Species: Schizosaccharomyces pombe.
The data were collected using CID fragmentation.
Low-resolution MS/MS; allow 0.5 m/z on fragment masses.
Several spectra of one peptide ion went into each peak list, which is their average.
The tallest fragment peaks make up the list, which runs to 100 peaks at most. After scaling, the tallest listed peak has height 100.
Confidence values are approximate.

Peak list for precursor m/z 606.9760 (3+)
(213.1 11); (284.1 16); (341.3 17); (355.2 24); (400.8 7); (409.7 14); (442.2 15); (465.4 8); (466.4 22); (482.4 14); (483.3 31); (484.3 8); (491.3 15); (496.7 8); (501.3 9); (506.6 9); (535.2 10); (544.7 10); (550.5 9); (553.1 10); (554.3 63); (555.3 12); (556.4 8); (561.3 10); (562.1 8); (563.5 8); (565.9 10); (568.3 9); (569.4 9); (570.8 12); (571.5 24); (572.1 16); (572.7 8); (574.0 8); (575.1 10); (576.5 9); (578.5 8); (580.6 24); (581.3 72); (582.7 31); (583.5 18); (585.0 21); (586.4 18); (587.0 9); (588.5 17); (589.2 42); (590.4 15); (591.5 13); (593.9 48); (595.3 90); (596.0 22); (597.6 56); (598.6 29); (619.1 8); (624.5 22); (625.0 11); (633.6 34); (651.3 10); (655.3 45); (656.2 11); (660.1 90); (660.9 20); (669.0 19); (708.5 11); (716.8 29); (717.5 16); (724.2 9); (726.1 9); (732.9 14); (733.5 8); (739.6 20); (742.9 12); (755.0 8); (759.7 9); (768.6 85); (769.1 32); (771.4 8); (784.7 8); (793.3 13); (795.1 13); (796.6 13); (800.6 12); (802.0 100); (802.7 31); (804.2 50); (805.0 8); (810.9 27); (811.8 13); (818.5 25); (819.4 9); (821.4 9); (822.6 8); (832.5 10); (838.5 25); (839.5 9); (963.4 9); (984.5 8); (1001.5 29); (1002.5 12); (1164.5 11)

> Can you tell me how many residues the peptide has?
Number of residues: 18.

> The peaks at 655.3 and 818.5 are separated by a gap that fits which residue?
The residue matching the gap of 163.2 is tyrosine (Y), residue mass 163.1.

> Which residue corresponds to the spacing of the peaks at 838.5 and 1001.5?
The residue mass of tyrosine (Y) is 163.1, which matches the gap of 163.0.

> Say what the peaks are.
213.1 [y2 +GH] | 284.1 [y3 +A] | 355.2 [y4 +A] | 554.3 [y6 +AQ] | 655.3 [y7 +T] | 818.5 [y8 +Y] | 491.3 [y9^2+ +Y] | 726.1 [y14^2+] | 810.9 [y16^2+ +GI] | 838.5 [b9] | 1001.5 [b10 +Y] | 501.3 [b10^2+] | 582.7 [b11^2+ +Y] | 633.6 [b12^2+ +T] | 732.9 [b14^2+ +AQ] | 768.6 [b15^2+ +A] | 804.2 [b16^2+ +A] | 832.5 [b17^2+ +G] | 465.4 [b5-H2O] | 984.5 [b10-NH3] | 624.5 [b12-H2O^2+] | 795.1 [b16-H2O^2+] | 341.3 [a4] | 483.3 [y5 or b5] | 660.1 [b13-H2O^2+ or y13-H2O^2+] | 669.0 [y13^2+ or b13^2+] | 656.2 [y7 isotope] | 819.4 [y8 isotope] | 839.5 [b9 isotope] | 1002.5 [b10 isotope]

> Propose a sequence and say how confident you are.
VVGINLNGAYYTAQAAGH (confident)

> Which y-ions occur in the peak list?
y2, y3, y4, y6, y7, y8, y9, y14 and y16.

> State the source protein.
Sorbose reductase sou1 (sou1, Q9Y6Z9), residues 116 to 133.

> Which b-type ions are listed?
b9, b10, b11, b12, b14, b15, b16 and b17.

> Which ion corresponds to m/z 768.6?
m/z 768.6: b15^2+, the first 15 residues (VVGINLNGAYYTAQA), charge 2+.